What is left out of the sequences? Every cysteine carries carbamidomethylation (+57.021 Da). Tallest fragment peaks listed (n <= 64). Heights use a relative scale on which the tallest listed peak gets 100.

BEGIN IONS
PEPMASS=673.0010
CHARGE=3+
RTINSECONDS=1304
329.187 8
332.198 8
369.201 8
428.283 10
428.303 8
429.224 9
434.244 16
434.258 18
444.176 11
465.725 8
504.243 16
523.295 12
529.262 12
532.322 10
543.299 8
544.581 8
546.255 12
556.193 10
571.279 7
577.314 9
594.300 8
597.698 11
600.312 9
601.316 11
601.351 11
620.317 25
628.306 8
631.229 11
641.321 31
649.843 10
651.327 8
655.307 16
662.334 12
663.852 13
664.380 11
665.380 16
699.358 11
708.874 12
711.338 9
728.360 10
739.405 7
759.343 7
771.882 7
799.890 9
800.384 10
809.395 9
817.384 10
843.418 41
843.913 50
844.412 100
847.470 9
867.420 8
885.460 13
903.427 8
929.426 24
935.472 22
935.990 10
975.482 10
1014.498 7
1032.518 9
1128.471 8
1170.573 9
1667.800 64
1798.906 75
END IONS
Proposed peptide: FAISGQDKLQSNSANSGHR (0.99)
Elemental formula: C83H133N29O30 | Mass error: +1.9 ppm | Bond coverage: 10 of 18
Peak labels: 329.187 int. LQS, 332.198 b3, 369.201 y3, 641.321 y6, 649.843 y12++, 711.338 y7-NH3, 728.360 y7, 799.890 y15++, 800.384 y15++ iso1, 843.418 y16++, 843.913 y16++ iso1, 844.412 b17-H2O++, 929.426 y9, 935.472 y18++, 1170.573 y11, 1667.800 y16-H2O, 1798.906 y17

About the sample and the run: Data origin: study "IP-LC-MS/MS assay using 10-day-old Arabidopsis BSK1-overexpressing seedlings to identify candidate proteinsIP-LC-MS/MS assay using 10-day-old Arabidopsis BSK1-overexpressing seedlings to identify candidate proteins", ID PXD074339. The sample under study is from Arabidopsis thaliana. Experimental condition: material: seedlings; time: 10 days; extract: anti-GFP immunoprecipitation. Proteins were subjected to digestion with trypsin. Spectra were acquired by CID fragmentation; the instrument was timsTOF Pro.